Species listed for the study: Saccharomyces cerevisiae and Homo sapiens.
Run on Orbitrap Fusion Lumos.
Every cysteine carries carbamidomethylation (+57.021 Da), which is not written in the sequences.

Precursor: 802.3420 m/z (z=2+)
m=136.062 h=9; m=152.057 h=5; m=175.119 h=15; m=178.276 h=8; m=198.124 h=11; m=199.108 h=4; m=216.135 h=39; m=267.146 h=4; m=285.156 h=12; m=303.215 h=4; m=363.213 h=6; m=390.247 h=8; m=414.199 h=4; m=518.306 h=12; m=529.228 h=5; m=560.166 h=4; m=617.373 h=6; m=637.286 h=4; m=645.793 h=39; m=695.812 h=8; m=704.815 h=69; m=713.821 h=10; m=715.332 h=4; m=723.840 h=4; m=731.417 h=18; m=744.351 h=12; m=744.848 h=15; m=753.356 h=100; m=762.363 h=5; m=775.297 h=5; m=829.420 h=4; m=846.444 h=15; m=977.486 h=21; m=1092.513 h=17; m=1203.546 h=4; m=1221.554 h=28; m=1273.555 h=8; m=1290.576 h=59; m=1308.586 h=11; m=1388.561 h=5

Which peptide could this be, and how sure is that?
* SKS(ph)EDMDNVQSKR - very high

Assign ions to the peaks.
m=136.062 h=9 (unassigned); m=152.057 h=5 (unassigned); m=175.119 h=15 (y1); m=178.276 h=8 (unassigned); m=198.124 h=11 (b2-H2O); m=199.108 h=4 (b2-NH3); m=216.135 h=39 (b2); m=267.146 h=4 (unassigned); m=285.156 h=12 (b3-H3PO4); m=303.215 h=4 (y2); m=363.213 h=6 (unassigned); m=390.247 h=8 (y3); m=414.199 h=4 (b4-H3PO4); m=518.306 h=12 (y4); m=529.228 h=5 (b5-H3PO4); m=560.166 h=4 (unassigned); m=617.373 h=6 (y5); m=637.286 h=4 (unassigned); m=645.793 h=39 (y11-H3PO4(2+)); m=695.812 h=8 (unassigned); m=704.815 h=69 (unassigned); m=713.821 h=10 (unassigned); m=715.332 h=4 (unassigned); m=723.840 h=4 (unassigned); m=731.417 h=18 (y6); m=744.351 h=12 (unassigned); m=744.848 h=15 (unassigned); m=753.356 h=100 (p-H3PO4(2+)); m=762.363 h=5 (unassigned); m=775.297 h=5 (b7-H3PO4); m=829.420 h=4 (y7-NH3); m=846.444 h=15 (y7); m=977.486 h=21 (y8); m=1092.513 h=17 (y9); m=1203.546 h=4 (y10-H2O); m=1221.554 h=28 (y10); m=1273.555 h=8 (unassigned); m=1290.576 h=59 (y11-H3PO4); m=1308.586 h=11 (unassigned); m=1388.561 h=5 (y11)

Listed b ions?
b2.

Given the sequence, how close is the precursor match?
The deviation from the calculated m/z of 802.3427 is -0.9 ppm.